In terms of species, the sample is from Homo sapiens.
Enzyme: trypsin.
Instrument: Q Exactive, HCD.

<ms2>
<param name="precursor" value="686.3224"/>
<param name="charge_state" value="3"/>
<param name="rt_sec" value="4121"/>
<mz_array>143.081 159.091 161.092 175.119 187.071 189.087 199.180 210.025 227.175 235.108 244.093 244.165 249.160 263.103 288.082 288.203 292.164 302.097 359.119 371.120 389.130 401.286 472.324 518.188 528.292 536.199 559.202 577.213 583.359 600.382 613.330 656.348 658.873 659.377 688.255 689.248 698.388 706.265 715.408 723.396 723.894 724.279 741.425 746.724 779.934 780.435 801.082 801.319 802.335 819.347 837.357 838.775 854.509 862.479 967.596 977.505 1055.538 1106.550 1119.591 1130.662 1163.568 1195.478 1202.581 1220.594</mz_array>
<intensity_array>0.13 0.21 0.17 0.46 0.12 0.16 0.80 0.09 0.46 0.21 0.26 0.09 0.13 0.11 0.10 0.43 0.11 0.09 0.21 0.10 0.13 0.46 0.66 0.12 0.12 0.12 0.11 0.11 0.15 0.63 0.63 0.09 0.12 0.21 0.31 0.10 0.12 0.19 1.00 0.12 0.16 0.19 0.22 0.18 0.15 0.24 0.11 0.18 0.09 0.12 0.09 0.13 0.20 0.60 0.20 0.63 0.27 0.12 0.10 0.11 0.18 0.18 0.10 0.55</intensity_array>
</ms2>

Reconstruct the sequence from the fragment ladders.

With a charge of 3+, the precursor at m/z 686.3224 amounts to 2055.945 Da as a neutral molecule.

y ions in order from the C-terminus, measured from water plus a proton (19.018):
y1 175.119: +156.101 = R
y2 288.203: +113.084 = L/I
y3 401.286: +113.083 = L/I
y4 472.324: +71.038 = A
y5 600.382: +128.058 = Q
y6 715.408: +115.026 = D
y7 862.479: +147.071 = F
y8 977.505: +115.026 = D
y9 1106.550: +129.045 = E
y10 1163.568: +57.018 = G
y11 1220.594: +57.026 = G
Delta (MH+ - last y): 836.36 = a gap that this step does not resolve

b ladder from the N-terminus, baseline proton = 1.007:
b2 189.087: +188.080 = a gap that fits G + M, or S + T (order open)
b(n) 577.213: +388.126 = a gap that this step does not resolve
b(n) 724.279: +147.066 = F
b(n) 837.357: +113.078 = L/I
b(n) 1195.478: +358.121 = a gap that this step does not resolve

Reading, N- to C-terminus: (188.080 Da)(388.126 Da)FLGGEDFDQALLR (unresolved stretches are given as masses). L = Leu or Ile.

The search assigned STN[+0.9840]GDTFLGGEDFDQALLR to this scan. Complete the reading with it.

The gap of 188.080 is ST, calculated 188.080.
The gap of 388.126 is N[+0.9840]GDT, calculated 388.123.
Whole peptide: calculated 2055.939 Da, measured 2055.945.

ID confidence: strong, 95%
Identified fragments:
* 161.092 = a2+
* 175.119 = y1+
* 187.071 = int(GE)
* 189.087 = b2+
* 199.180 = int(LL-CO)
* 227.175 = int(LL)
* 235.108 = int(DF-CO)
* 244.093 = int(DQ)
* 263.103 = int(DF)
* 288.082 = int(N[+0.9840]GD)
* 288.203 = y2+
* 302.097 = int(GED)
* 359.119 = int(GGED)
* 389.130 = int(TN[+0.9840]GD)
* 401.286 = y3+
* 472.324 = y4+
* 559.202 = b6-H2O+
* 577.213 = b6+
* 583.359 = y5-NH3+
* 600.382 = y5+
* 698.388 = y6-NH3+
* 706.265 = b7-H2O+
* 715.408 = y6+
* 724.279 = b7+
* 819.347 = b8-H2O+
* 837.357 = b8+
* 862.479 = y7+
* 977.505 = y8+
* 1106.550 = y9+
* 1163.568 = y10+
* 1195.478 = b12+
* 1202.581 = y11-H2O+
* 1220.594 = y11+